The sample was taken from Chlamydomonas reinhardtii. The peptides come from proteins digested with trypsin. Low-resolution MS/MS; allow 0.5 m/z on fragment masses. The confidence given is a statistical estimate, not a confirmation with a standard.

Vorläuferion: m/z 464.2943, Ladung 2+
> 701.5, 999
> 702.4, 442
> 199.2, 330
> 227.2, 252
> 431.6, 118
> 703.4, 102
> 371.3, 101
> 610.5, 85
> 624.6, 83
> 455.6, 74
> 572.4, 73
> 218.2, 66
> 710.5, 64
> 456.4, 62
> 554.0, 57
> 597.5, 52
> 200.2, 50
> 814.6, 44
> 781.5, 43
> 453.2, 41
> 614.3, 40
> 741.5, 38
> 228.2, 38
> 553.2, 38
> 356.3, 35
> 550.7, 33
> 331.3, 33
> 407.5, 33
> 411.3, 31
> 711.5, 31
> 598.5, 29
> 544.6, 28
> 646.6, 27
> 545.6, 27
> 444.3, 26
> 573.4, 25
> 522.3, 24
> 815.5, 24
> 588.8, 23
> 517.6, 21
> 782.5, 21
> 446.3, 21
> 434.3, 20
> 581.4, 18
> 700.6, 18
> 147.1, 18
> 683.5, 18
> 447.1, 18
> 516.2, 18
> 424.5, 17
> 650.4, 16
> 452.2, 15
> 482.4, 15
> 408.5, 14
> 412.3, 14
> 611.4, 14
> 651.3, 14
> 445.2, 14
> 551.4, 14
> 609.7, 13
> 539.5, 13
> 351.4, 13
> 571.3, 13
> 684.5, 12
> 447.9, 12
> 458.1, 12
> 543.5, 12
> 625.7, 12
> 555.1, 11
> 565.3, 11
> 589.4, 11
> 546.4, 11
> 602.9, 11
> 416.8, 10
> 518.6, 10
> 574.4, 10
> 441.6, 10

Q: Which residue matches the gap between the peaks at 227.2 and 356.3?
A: The residue matching the gap of 129.1 is glutamate (E), residue mass 129.0.

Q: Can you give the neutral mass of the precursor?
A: 926.574 Da, calculated as (m/z − 1.00728) × 2.

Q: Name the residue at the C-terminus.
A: Lysine, symbol K.

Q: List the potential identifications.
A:
1) LIEQLIAK (confidence 99%)

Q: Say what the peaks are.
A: 199.2 a2; 218.2 y2; 227.2 b2; 331.3 y3; 356.3 b3; 444.3 y4; 572.4 y5; 573.4 y5 M+1; 597.5 b5; 701.5 y6; 702.4 y6 M+1; 710.5 b6; 711.5 b6 M+1; 781.5 b7; 782.5 b7 M+1; 814.6 y7; 815.5 y7 M+1

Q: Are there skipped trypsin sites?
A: No site was missed.

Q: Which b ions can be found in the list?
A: b2, b3, b5, b6 and b7.